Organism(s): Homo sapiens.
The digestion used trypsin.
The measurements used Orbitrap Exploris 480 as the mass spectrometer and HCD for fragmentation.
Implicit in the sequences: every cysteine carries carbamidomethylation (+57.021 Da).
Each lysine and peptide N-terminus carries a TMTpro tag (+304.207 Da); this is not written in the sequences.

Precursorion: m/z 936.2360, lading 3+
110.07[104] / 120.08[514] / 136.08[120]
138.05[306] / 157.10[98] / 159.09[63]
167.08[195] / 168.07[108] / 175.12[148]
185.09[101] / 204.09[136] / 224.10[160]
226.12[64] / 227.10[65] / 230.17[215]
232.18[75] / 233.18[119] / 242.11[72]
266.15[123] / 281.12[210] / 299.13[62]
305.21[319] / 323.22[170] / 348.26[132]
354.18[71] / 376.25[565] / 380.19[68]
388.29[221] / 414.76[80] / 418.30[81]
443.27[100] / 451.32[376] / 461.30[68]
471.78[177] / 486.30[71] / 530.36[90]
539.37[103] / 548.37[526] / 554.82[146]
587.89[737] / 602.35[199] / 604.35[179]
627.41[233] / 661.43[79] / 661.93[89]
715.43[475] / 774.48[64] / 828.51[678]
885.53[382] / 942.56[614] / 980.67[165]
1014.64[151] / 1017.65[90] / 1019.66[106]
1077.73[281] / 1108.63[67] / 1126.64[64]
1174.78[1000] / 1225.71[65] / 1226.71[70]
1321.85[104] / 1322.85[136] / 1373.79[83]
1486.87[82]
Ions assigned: 451.32 -> y1 +K | 548.37 -> y2 +P | 980.67 -> y3 +K | 1077.73 -> y4 +P | 539.37 -> y4++ | 1174.78 -> y5 +P | 587.89 -> y5++ | 1321.85 -> y6 +F | 661.43 -> y6++ | 376.25 -> b1 +A | 602.35 -> b3 +PE | 715.43 -> b4 +L | 828.51 -> b5 +L | 885.53 -> b6 +G | 942.56 -> b7 +G | 1126.64 -> b9 +PS | 1225.71 -> b10 +V | 530.36 -> y2-H2O | 1108.63 -> b9-H2O | 348.26 -> a1 | 157.10 -> int PS-CO | 167.08 -> int PS-H2O | 185.09 -> int PS | 224.10 -> int GPS-H2O | 227.10 -> int PE | 242.11 -> int GPS | 299.13 -> int GGPS | 627.41 -> int PPK | 774.48 -> int FPPK | 120.08 -> Imm-F | 305.21 -> tag ion | 661.93 -> y6++ iso1 | 1226.71 -> b10 iso1 | 1322.85 -> y6 iso1
Rank 1: APELLGGPSVFLFPPKPK - 99%
Mods: only the fixed ones
Chemical formula: C117[13C]21H219N23[15N]6O31
Calculated mass: 2805.6978 Da
Error: -4.2 ppm
Precursor neutral mass: 2805.686 Da
Termini: one end was not made by the enzyme
Order taken from the database: P2-E3, P8-S9, F11-L12